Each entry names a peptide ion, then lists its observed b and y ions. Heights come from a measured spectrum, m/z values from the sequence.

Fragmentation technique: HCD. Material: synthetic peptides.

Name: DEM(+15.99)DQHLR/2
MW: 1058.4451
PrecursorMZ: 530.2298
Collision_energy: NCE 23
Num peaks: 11
175.119 100 y1
245.077 32 b2
288.203 25 y2
408.195 94 y6^2+
425.262 26 y3
472.716 65 y7^2+
507.139 9 b4
553.320 21 y4
668.347 41 y5
772.257 20 b6
815.383 35 y6

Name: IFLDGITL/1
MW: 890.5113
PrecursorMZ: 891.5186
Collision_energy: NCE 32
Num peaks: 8
132.102 1 y1
261.160 100 b2
374.244 10 b3
403.255 2 y4
489.271 9 b4
546.292 46 b5
659.376 4 b6
760.424 3 b7

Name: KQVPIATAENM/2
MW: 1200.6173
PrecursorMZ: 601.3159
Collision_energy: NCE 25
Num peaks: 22
150.058 27 y1
257.161 5 b2
264.101 68 y2
356.229 100 b3
369.729 6 b7^2+
393.144 13 y3
405.248 6 b8^2+
453.282 2 b4
464.181 16 y4
469.769 11 b9^2+
526.790 11 b10^2+
565.229 15 y5
566.366 40 b5
636.266 15 y6
637.403 45 b6
738.451 43 b7
749.350 1 y7
809.488 32 b8
846.403 53 y8
938.531 61 b9
945.471 3 y9
1052.573 21 b10

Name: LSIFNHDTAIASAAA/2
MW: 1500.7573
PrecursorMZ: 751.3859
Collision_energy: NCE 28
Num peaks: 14
161.092 55 y2
232.129 21 y3
319.161 14 y4
390.198 14 y5
500.248 39 b9^2+
556.790 58 b10^2+
592.309 54 b11^2+
635.825 43 b12^2+
671.344 32 b13^2+
706.862 57 b14^2+
999.489 100 b9
1112.573 88 b10
1183.611 48 b11
1270.643 16 b12

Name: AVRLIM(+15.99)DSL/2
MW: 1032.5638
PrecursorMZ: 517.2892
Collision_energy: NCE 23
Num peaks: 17
132.102 30 y1
171.113 9 b2
219.134 26 y2
327.214 14 b3
334.161 10 y3
350.712 15 b6^2+
408.226 32 b7^2+
440.298 7 b4
451.742 100 b8^2+
481.196 18 y4
553.382 52 b5
594.280 3 y5
700.417 45 b6
707.364 5 y6
815.444 46 b7
863.466 17 y7
902.476 64 b8

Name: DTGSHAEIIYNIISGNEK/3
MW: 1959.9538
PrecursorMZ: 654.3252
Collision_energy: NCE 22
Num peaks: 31
147.113 2 y1
217.082 2 b2
276.155 2 y2
324.172 4 y6^2+
380.714 3 y7^2+
390.198 2 y3
406.183 3 b8^2+
437.735 2 y8^2+
447.220 17 y4
462.725 8 b9^2+
519.267 8 y9^2+
534.252 57 y5
544.256 17 b10^2+
569.231 1 b6
575.809 1 y10^2+
601.278 45 b11^2+
647.336 100 y6
657.820 41 b12^2+
698.274 7 b7
714.362 5 b13^2+
757.878 4 b14^2+
760.420 17 y7
811.358 37 b8
872.947 1 y16^2+
874.463 20 y8
907.931 1 b17^2+
924.442 55 b9
1037.526 11 y9
1087.505 13 b10
1201.548 30 b11
1314.632 6 b12

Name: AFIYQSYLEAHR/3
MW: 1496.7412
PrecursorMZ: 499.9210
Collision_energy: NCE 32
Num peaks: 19
156.593 1 y2^2+
175.119 18 y1
219.113 46 b2
312.178 12 y2
313.174 5 y5^2+
332.197 7 b3
383.215 30 y3
394.706 2 y6^2+
438.222 6 y7^2+
502.251 12 y8^2+
512.258 41 y4
583.783 21 y9^2+
625.342 42 y5
640.325 6 y10^2+
710.351 1 b6
788.405 30 y6
875.437 100 y7
1003.496 32 y8
1166.559 8 y9

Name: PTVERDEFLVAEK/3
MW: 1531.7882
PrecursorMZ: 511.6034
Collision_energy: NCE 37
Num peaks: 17
147.113 100 y1
199.108 28 b2
276.155 20 y2
298.176 7 b3
347.193 53 y3
349.677 7 b6^2+
414.198 10 b7^2+
446.261 21 y4
487.733 18 b8^2+
544.275 8 b9^2+
553.796 8 y9^2+
559.345 7 y5
667.851 22 y11^2+
718.375 42 y12^2+
827.389 11 b7
974.458 25 b8
1087.542 17 b9

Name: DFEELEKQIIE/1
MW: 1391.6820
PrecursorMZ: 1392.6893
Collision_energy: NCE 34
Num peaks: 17
148.060 2 y1
261.145 4 y2
263.103 27 b2
374.229 1 y3
392.145 46 b3
502.287 3 y4
521.188 100 b4
630.382 33 y5
634.272 49 b5
759.425 7 y6
763.314 36 b6
872.509 2 y7
891.409 8 b7
1019.468 71 b8
1130.594 1 y9
1132.552 36 b9
1245.636 8 b10

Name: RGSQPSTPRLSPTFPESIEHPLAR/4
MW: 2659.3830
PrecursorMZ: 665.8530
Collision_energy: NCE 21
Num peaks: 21
175.119 4 y1
297.180 15 y5^2+
456.293 37 y4
461.759 23 y8^2+
574.807 49 y10^2+
593.352 24 y5
609.311 10 b17^3+
648.341 9 y11^2+
683.365 18 b13^2+
683.369 18 y18^3+
722.394 29 y6
735.706 56 b20^3+
756.900 100 b14^2+
829.431 6 b23^3+
835.478 8 y7
869.947 30 b16^2+
913.463 15 b17^2+
922.510 8 y8
970.005 5 b18^2+
1034.526 15 b19^2+
1148.606 7 y10